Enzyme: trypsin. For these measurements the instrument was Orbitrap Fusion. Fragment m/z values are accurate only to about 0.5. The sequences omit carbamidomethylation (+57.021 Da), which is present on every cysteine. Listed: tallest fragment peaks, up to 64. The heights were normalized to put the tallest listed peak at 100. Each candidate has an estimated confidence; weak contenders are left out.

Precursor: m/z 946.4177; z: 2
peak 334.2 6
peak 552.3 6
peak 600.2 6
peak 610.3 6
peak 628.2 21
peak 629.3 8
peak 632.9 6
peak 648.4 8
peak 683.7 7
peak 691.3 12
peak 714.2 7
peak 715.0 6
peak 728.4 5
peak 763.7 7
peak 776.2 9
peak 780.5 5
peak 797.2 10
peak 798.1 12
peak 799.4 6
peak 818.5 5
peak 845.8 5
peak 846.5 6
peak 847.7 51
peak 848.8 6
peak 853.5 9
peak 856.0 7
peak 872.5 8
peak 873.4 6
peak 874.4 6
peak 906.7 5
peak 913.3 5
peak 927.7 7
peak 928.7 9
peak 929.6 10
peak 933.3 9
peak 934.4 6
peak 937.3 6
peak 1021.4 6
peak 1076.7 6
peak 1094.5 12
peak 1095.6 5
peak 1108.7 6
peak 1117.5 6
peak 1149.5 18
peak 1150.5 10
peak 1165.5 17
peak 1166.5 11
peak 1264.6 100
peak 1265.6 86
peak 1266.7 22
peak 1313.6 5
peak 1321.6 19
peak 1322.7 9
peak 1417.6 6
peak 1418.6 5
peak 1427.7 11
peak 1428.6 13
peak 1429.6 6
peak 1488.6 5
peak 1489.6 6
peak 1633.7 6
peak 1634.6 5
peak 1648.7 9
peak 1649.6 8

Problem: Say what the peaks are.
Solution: y7 (846.5), y8 +S (933.3), y11 +PSF (1264.6), y11++ (632.9), y12 +Y (1427.7), y14++ +FM (853.5), b3 +GEF (334.2), b5 +MY (628.2), b12 (1417.6), b13 +A (1488.6), b14 +C (1648.7), y10-H2O (1149.5), b5-H2O (610.3), a5 (600.2), b5 isotope (629.3), y8 isotope (934.4), y11 isotope (1265.6), b12 isotope (1418.6), b14 isotope (1649.6)

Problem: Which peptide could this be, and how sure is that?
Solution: GEFMYPSFSLEEACKP, probability 99%

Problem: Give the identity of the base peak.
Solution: m/z 1264.6 = y11; the last 11 residues (PSFSLEEACKP), charge 1+.